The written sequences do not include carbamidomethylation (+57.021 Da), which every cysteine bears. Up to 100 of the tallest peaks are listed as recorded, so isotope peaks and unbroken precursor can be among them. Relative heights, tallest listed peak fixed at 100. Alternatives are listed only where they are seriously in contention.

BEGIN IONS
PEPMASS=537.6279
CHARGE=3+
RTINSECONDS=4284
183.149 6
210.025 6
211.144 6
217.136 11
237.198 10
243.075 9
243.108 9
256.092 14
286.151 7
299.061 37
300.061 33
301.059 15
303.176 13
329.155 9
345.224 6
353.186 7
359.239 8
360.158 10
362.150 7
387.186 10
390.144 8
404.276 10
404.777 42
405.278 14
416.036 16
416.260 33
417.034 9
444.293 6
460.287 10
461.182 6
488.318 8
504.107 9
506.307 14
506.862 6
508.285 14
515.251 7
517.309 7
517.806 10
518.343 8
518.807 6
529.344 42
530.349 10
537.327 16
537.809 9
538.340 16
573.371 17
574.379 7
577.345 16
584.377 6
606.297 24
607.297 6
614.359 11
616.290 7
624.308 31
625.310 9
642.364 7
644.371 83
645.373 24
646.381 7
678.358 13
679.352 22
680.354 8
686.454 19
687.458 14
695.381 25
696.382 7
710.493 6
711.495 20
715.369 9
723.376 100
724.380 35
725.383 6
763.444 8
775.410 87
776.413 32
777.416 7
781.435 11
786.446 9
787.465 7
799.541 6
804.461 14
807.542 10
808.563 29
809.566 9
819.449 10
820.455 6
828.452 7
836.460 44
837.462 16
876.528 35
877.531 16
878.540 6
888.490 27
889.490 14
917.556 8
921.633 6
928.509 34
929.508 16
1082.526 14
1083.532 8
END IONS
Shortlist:
1) (+43.01)-ERPPTVIMDLIQR, 99%
Formula: C69H119N21O21S
Calculated monoisotopic mass: 1609.8610 Da
Precursor error: +0.5 ppm
Bonds covered: 8 of 12
Precursor neutral mass: 1609.862 Da
Residues whose order the peaks leave open: E1-R2, P3-T5, Q12-R13
Peak labels: y2-NH3 at 286.15 | y2 at 303.18 | b2 at 329.16 | b6-H2O 2+ at 353.19 | int(IMD) at 360.16 | y3 at 416.26 | y4 at 529.34 | y4 isotope at 530.35 | b5-H2O at 606.30 | b5-H2O isotope at 607.30 | b5 at 624.31 | b5 isotope at 625.31 | y5 at 644.37 | y5 isotope at 645.37 | y5 2nd isotope at 646.38 | a6 at 695.38 | a6 isotope at 696.38 | b6 at 723.38 | b6 isotope at 724.38 | b6 2nd isotope at 725.38 | y6 at 775.41 | y6 isotope at 776.41 | y6 2nd isotope at 777.42 | b7 at 836.46 | b7 isotope at 837.46 | y7 at 888.49 | y7 isotope at 889.49 | b9 at 1082.53 | b9 isotope at 1083.53

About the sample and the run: The sample was taken from Homo sapiens. Sample conditions: strain: BT-474; material: cultured breast cancer cells; extract: full proteome, hydrophilic strong anion exchange fractionation; fraction: 4. Proteins were cut into peptides with trypsin. Fragmentation = HCD.